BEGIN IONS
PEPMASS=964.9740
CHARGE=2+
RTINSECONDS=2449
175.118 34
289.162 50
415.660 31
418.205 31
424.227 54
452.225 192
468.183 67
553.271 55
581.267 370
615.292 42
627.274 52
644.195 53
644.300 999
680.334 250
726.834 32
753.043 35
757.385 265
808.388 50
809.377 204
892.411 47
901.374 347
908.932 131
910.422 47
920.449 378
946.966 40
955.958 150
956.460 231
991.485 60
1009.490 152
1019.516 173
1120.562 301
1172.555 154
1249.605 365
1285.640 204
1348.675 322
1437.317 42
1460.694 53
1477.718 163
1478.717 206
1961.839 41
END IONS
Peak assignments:
644.300  y(5)
920.449  y(7)
581.267  b(6)
1249.605  y(10)
1348.675  y(11)
1120.562  y(9)
757.385  y(6)
680.334  b(7)
956.460  prec-NH3²⁺
1478.717  y(12) 13C
1285.640  b(12)
809.377  b(8)
452.225  b(5)
1019.516  y(8)
1477.718  y(12)
1172.555  b(11)
1009.490  b(10)
955.958  prec-H2O²⁺
991.485  b(10)-H2O
553.271  a(6)
424.227  a(5)
1460.694  y(12)-NH3
627.274  y(5)-NH3
289.162  y(2)
910.422  b(9)
892.411  b(9)-H2O
175.118  y(1)
418.205  y(3)
Sequence: ISGGHEVETVYIPEENR (prob. 0.99)
PTMs: none; Theoretical neutral mass: 1927.9276 Da; Error: +3.0 ppm; Share of listed intensity explained: 86%; From protein: Dual-specificity RNA methyltransferase RlmN (rlmN, A1B4Z8); Taxon: Paracoccus denitrificans; Residues whose order the peaks leave open: I1-H5, P13-E14

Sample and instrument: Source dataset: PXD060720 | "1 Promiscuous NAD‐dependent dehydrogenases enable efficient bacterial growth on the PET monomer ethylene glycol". Sample organism: Paracoccus denitrificans SD1. Digestion: trypsin. Fragmentation was carried out by HCD, with Orbitrap Exploris 480 as the instrument.